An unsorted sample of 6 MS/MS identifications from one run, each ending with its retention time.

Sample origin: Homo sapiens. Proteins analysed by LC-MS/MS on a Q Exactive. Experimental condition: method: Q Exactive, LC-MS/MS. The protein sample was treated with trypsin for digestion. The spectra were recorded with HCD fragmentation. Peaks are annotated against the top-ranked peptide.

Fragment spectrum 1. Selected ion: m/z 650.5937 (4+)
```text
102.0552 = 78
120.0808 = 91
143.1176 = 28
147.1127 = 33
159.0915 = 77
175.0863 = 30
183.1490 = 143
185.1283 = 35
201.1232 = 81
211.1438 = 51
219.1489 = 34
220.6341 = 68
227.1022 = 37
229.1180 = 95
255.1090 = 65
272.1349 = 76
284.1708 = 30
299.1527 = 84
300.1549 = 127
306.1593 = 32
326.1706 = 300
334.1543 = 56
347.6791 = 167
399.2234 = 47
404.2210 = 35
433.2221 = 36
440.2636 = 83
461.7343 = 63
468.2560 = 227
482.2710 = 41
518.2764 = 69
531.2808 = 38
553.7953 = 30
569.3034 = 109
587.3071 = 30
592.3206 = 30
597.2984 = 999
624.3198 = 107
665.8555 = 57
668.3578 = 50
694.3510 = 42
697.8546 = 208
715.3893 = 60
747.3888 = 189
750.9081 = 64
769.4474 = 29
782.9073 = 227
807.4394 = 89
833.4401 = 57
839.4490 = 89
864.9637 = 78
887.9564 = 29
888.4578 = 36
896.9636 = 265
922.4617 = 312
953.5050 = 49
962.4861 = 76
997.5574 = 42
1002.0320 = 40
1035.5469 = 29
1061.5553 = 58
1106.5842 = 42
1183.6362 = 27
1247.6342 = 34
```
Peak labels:
147.1127,y1
284.1708,y2
587.3071,y4
833.4401,y6
962.4861,y7
1061.5553,y8
531.2808,y8++
1247.6342,y9
624.3198,y9++
697.8546,y10++
747.3888,y11++
782.9073,y12++
839.4490,y13++
896.9636,y14++
953.5050,y15++
1002.0320,y16++
668.3578,y16+++
272.1349,b2
468.2560,b4
597.2984,b5
299.1527,b5++
694.3510,b6
347.6791,b6++
807.4394,b7
404.2210,b7++
922.4617,b8
461.7343,b8++
1035.5469,b9
518.2764,b9++
1106.5842,b10
553.7953,b10++
769.4474,y6-CH4SO
997.5574,y8-CH4SO
1183.6362,y9-CH4SO
592.3206,y9-CH4SO++
665.8555,y10-CH4SO++
715.3893,y11-CH4SO++
750.9081,y12-CH4SO++
864.9637,y14-CH4SO++
887.9564,y14-H2O++
888.4578,y14-NH3++
255.1090,b2-NH3
440.2636,a4
569.3034,a5
183.1490,PL-CO internal
185.1283,LA internal
201.1232,VE-CO internal
211.1438,PL internal
227.1022,EP internal
229.1180,VE internal
300.1549,DLA internal
306.1593,FW-CO internal
326.1706,PVE internal
334.1543,FW internal
399.2234,DLAV internal
433.2221,VFW internal
482.2710,RPVE internal
102.0552,immonium E
120.0808,immonium F
159.0915,immonium W
Interpretation: DRPVEPLDLAVFWVEFVM[Oxidation]RHK
Posterior probability: 99%
tR = 210.7 min

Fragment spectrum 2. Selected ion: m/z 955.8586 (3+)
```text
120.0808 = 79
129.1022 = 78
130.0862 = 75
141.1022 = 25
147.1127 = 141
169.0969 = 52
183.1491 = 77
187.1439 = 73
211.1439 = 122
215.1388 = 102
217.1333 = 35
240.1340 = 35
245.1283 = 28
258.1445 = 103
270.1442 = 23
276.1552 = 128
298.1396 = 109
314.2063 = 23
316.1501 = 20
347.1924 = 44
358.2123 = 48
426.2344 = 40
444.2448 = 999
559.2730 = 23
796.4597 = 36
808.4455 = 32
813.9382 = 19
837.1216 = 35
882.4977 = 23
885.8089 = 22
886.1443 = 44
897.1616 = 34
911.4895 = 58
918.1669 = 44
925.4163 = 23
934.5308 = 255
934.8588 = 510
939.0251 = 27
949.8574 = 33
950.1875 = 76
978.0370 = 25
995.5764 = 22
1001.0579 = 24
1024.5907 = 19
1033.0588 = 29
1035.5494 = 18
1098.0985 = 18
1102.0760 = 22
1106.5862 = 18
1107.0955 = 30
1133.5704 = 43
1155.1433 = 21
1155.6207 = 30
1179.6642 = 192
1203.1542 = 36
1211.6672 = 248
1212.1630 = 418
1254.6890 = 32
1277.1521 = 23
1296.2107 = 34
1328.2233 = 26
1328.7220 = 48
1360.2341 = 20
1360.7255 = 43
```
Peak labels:
147.1127,y1
276.1552,y2
347.1924,y3
444.2448,y4
559.2730,y5
978.0370,y17++
1035.5494,y18++
1254.6890,y22++
1328.2233,y23++
885.8089,y23+++
918.1669,y24+++
211.1439,b2
358.2123,b3
796.4597,b7
911.4895,b8
882.4977,b15++
939.0251,b16++
995.5764,b17++
1211.6672,b21++
1360.2341,b24++
129.1022,y1-H2O
130.0862,y1-NH3
258.1445,y2-H2O
426.2344,y4-H2O
1296.2107,y23-CH4SO++
1203.1542,b21-NH3++
183.1491,a2
949.8574,precursor-H2O+++
950.1875,precursor-NH3+++
141.1022,PA-CO internal
169.0969,PA internal
217.1333,PF-CO internal
245.1283,PF internal
298.1396,PAE internal
120.0808,immonium F
886.1443,y23+++ isotope
1212.1630,b21++ isotope
1328.7220,y23++ isotope
1360.7255,b24++ isotope
Interpretation: LPFPIIDDRNRELAILLGM[Oxidation]LDPAEK
Posterior probability: 99%
tR = 209.2 min

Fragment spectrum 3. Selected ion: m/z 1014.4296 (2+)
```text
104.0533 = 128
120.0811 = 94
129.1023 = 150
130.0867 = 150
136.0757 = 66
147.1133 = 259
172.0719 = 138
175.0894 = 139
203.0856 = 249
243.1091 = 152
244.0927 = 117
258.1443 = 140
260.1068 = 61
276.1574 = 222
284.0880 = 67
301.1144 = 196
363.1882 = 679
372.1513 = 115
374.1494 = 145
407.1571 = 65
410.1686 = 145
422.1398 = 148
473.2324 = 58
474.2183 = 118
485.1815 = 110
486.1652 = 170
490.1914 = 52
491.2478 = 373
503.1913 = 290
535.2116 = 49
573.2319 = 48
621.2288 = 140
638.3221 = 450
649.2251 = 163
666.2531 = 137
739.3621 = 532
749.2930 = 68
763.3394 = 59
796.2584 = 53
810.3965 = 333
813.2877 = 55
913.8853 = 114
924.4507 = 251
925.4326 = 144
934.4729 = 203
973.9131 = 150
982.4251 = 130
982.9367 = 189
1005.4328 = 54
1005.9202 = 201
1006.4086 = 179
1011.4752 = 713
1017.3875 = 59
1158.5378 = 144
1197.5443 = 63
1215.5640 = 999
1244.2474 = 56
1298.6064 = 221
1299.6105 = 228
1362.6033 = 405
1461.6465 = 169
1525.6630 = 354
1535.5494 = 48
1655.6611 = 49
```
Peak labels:
147.1133,y1
276.1574,y2
363.1882,y3
491.2478,y4
638.3221,y5
739.3621,y6
810.3965,y7
924.4507,y8
1011.4752,y9
1158.5378,y10
1215.5640,y11
1362.6033,y12
1525.6630,y13
763.3394,y13++
203.0856,b2
260.1068,b3
374.1494,b4
503.1913,b5
666.2531,b6
813.2877,b7
1017.3875,b9
129.1023,y1-H2O
130.0867,y1-NH3
258.1443,y2-H2O
473.2324,y4-H2O
474.2183,y4-NH3
1197.5443,y11-H2O
1298.6064,y12-CH4SO
485.1815,b5-H2O
486.1652,b5-NH3
649.2251,b6-NH3
749.2930,b7-CH4SO
796.2584,b7-NH3
175.0894,a2
982.4251,precursor-CH4SO++
1005.4328,precursor-H2O++
1005.9202,precursor-NH3++
172.0719,GN internal
243.1091,AGN internal
244.0927,NE internal
301.1144,GNE internal
372.1513,AGNE internal
407.1571,NEY internal
104.0533,immonium M
120.0811,immonium F
136.0757,immonium Y
1299.6105,y12-CH4SO isotope
Interpretation: MAGNEYM[Oxidation]GFSNATFQSEK
Posterior probability: 99%
tR = 112.5 min

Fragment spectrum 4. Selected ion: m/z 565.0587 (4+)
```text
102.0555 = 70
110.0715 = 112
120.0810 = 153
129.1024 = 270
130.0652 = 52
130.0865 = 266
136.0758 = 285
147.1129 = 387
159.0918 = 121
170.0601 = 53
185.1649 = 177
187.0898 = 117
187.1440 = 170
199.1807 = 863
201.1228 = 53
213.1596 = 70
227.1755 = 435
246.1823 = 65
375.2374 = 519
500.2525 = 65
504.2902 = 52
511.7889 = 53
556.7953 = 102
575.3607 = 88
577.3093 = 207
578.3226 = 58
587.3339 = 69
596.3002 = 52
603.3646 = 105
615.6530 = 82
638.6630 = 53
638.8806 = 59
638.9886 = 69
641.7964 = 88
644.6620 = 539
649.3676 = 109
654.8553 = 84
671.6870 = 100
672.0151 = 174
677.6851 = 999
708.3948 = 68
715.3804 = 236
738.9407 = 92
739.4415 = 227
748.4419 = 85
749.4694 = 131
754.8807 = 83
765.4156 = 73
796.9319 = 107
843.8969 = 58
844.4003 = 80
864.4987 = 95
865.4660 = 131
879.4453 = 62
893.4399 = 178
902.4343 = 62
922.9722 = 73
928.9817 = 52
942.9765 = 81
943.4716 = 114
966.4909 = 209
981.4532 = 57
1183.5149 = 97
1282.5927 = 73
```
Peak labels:
147.1129,y1
246.1823,y2
749.4694,y6
375.2374,y6++
864.4987,y7
796.9319,y13++
865.4660,y14++
577.3093,y14+++
922.9722,y15++
615.6530,y15+++
966.4909,y16++
644.6620,y16+++
677.6851,y17+++
715.3804,y18+++
227.1755,b2
754.8807,b13++
129.1024,y1-H2O
130.0865,y1-NH3
199.1807,a2
185.1649,LV-CO internal
201.1228,SL internal
213.1596,LV internal
504.2902,FRSL internal
102.0555,immonium E
110.0715,immonium H
120.0810,immonium F
159.0918,immonium W
Interpretation: LLVSDHSREGWLDFRSLVK
Posterior probability: 99%
tR = 160.6 min

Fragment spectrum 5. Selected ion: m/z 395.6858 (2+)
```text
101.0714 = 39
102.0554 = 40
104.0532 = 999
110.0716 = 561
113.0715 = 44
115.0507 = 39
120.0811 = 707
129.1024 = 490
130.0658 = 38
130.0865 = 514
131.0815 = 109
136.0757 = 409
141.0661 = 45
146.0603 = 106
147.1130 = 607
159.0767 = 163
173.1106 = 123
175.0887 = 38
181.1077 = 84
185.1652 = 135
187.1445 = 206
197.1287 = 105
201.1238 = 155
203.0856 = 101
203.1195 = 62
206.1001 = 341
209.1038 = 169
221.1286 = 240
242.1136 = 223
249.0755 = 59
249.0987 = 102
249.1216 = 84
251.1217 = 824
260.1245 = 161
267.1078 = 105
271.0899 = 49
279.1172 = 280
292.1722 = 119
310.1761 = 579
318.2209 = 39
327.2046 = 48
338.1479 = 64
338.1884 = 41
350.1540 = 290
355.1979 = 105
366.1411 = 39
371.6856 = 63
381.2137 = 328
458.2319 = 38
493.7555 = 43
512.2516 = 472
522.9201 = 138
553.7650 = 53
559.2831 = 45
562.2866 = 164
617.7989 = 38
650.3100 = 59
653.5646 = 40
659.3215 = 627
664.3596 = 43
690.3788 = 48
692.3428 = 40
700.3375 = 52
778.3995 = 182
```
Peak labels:
147.1130,y1
310.1761,y2
381.2137,y3
512.2516,y4
659.3215,y5
279.1172,b2
129.1024,y1-H2O
130.0865,y1-NH3
251.1217,a2
175.0887,MA-CO internal
203.0856,MA internal
350.1540,FMA internal
104.0532,immonium M
120.0811,immonium F
136.0757,immonium Y
Interpretation: MFMAYK
Posterior probability: 98%
tR = 85.1 min

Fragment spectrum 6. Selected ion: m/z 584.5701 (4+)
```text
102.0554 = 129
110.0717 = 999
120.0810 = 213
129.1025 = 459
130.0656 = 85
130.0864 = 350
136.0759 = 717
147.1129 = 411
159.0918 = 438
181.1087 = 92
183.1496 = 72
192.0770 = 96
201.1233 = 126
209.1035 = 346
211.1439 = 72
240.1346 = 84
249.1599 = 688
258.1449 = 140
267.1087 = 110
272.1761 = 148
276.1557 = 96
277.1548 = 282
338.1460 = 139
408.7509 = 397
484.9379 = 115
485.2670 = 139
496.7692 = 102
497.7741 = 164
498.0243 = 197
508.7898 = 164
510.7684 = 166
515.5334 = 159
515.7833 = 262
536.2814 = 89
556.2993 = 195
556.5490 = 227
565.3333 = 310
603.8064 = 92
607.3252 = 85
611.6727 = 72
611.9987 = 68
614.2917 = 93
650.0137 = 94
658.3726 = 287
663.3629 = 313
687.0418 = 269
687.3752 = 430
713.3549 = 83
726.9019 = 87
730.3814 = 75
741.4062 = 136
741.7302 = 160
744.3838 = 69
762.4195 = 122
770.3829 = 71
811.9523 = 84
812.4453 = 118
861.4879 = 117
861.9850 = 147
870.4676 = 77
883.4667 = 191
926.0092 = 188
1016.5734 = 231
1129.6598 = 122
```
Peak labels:
147.1129,y1
276.1557,y2
408.7509,y7++
1016.5734,y9
508.7898,y9++
1129.6598,y10
565.3333,y10++
658.3726,y11++
726.9019,y12++
484.9379,y12+++
762.4195,y13++
811.9523,y14++
861.4879,y15++
926.0092,y16++
663.3629,y17+++
497.7741,y17++++
687.0418,y18+++
515.5334,y18++++
556.2993,y19++++
277.1548,b2
614.2917,b5
713.3549,b6
883.4667,b8
510.7684,b9++
603.8064,b10++
687.3752,b18+++
730.3814,b19+++
129.1025,y1-H2O
130.0864,y1-NH3
258.1449,y2-H2O
130.0656,y2-NH3++
249.1599,a2
181.1087,AH-CO internal
209.1035,AH internal
267.1087,HE internal
338.1460,AHE internal
102.0554,immonium E
110.0717,immonium H
136.0759,immonium Y
159.0918,immonium W
498.0243,y17++++ isotope
515.7833,y18++++ isotope
556.5490,y19++++ isotope
861.9850,y15++ isotope
Interpretation: LYAHEVVAHWIAESRIAIEK
Posterior probability: 99%
tR = 168.9 min